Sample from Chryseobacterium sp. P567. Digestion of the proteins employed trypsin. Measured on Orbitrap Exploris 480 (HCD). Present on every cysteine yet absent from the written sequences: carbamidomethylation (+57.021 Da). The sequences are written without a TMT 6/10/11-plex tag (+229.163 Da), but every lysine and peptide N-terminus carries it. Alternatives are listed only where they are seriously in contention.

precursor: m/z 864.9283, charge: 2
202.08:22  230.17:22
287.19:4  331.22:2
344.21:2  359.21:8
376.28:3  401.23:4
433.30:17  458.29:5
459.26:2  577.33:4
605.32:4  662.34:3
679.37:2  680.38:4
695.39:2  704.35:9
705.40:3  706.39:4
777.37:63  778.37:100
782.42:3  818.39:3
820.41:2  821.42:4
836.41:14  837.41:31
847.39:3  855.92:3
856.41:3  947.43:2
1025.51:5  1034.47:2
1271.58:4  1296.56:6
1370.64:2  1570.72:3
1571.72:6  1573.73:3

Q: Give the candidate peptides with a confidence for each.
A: EVMDNESFN[Deamidated]GK [98%]

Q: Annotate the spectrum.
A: 230.17 -> cleaved tag; 433.30 -> y2; 704.35 -> b4; 359.21 -> b1; 1296.56 -> b9; 1025.51 -> y7; 1271.58 -> y9; 782.42 -> y5; 856.41 -> p-NH3(2+); 818.39 -> b5; 855.92 -> p-H2O(2+); 376.28 -> y1; 1370.64 -> y10; 331.22 -> a1; 695.39 -> y4; 947.43 -> b6; 1034.47 -> b7